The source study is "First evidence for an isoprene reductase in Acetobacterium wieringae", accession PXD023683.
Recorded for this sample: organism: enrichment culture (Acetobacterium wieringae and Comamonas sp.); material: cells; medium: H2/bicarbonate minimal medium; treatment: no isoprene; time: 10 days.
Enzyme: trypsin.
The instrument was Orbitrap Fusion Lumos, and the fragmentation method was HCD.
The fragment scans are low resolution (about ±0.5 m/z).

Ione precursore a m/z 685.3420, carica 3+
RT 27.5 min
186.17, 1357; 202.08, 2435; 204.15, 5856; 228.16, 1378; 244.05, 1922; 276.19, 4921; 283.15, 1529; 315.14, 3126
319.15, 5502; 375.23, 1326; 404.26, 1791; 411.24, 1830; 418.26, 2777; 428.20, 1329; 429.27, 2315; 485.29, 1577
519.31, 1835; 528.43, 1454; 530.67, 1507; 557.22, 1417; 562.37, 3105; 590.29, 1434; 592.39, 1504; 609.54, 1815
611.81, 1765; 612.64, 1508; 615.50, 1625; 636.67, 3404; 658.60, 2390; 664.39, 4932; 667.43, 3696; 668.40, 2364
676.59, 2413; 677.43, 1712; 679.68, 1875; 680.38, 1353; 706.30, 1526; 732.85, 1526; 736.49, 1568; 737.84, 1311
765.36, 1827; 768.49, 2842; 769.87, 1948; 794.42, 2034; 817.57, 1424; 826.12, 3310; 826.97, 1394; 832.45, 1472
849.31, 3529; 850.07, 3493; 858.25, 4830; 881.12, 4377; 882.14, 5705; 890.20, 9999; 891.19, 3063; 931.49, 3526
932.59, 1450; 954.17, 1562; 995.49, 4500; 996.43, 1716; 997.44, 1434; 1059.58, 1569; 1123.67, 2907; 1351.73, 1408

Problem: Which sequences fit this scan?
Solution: FKQDAIEVKDDTM[Oxidation]VVDGK (99%)

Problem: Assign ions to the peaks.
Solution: y2-H2O (186.17); y2 (204.15); b2 (276.19); y3 (319.15); y10^3 (375.23); b3 (404.26); y4 (418.26); b4 (519.31); b9^2 (530.67); y10^2 (562.37); b5 (590.29); y11^2 (611.81); y17^3 or b17^3 (636.67); y6 (664.39); y12^2 (676.59); p-H2O^3 (679.68); y13^2 (732.85); y7 (765.36); y14^2 (768.49); y15^2 (826.12); b7 (832.45); y16-H2O^2 (881.12); y16^2 (890.20); b8 (931.49); b8 isotope (932.59); y17^2 (954.17); y9 (995.49); y9 isotope (996.43); b9 (1059.58); y10 (1123.67); y12 (1351.73)

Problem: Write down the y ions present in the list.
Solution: y2, y3, y4, y6, y7, y9, y10, y11, y12, y13, y14, y15, y16 and y17.